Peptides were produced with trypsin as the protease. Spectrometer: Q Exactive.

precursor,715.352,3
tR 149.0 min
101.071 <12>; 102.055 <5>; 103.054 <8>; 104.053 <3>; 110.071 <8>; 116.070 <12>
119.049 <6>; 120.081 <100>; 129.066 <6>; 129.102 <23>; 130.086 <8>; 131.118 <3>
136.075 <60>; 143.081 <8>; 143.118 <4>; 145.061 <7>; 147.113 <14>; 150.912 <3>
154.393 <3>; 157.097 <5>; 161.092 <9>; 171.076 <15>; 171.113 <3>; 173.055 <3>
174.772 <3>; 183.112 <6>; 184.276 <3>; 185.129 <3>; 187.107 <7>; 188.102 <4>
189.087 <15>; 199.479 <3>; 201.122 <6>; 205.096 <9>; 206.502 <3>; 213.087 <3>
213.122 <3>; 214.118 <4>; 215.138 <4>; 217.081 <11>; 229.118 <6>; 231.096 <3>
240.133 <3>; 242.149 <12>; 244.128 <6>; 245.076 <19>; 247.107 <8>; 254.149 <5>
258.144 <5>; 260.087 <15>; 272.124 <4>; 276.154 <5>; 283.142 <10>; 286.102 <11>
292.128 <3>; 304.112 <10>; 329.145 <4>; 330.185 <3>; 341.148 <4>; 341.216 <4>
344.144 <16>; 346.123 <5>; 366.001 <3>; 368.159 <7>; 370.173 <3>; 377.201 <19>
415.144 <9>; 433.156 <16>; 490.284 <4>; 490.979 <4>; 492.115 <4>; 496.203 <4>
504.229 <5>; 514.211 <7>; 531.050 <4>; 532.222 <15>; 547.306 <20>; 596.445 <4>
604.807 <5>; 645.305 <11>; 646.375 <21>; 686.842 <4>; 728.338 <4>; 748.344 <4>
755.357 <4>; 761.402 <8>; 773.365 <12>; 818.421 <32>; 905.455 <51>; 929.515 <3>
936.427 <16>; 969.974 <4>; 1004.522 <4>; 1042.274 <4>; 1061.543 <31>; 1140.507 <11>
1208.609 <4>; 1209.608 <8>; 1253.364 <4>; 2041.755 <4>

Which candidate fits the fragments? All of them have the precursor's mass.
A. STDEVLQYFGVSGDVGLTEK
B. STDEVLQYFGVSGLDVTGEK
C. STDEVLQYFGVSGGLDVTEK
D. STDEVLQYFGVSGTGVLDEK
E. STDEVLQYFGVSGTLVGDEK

A, sequence STDEVLQYFGVSGDVGLTEK. Matches among the b and y ions: 21 for A, 17 for B, 18 for C, 17 for D and 17 for E.

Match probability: 99%
Matched peaks: 101.071 = imm Q; 102.055 = imm E; 120.081 = imm F; 129.102 = y(1)-H2O; 130.086 = y(1)-NH3; 136.075 = imm Y; 143.118 = int GL-CO; 145.061 = int SG; 147.113 = y(1); 157.097 = int GV; 161.092 = a(2); 171.076 = b(2)-H2O; 171.113 = int GL; 173.055 = int GD; 187.107 = int VS; 189.087 = b(2); 201.122 = int EV-CO; 205.096 = int FG; 213.087 = int TE-H2O; 215.138 = int LT; 217.081 = int TD; 229.118 = int EV; 231.096 = int TE; 242.149 = int LQ; 244.128 = int GVS; 245.076 = int DE; 258.144 = y(2)-H2O; 260.087 = int SGD; 272.124 = int GDV; 276.154 = y(2); 286.102 = b(3)-H2O; 292.128 = int QY; 304.112 = b(3); 329.145 = int GDVG; 341.216 = int VLQ; 344.144 = int DEV; 346.123 = int TDE; 368.159 = int YFG; 377.201 = y(3); 415.144 = b(4)-H2O; 433.156 = b(4); 490.284 = y(4); 504.229 = a(5); 514.211 = b(5)-H2O; 532.222 = b(5); 547.306 = y(5); 604.807 = y(12)++; 645.305 = b(6); 646.375 = y(6); 755.357 = b(7)-H2O; 761.402 = y(7); 773.365 = b(7); 818.421 = y(8); 905.455 = y(9); 936.427 = b(8); 969.974 = y(18)-NH3++; 1004.522 = y(10); 1061.543 = y(11); 1140.507 = b(10); 1208.609 = y(12)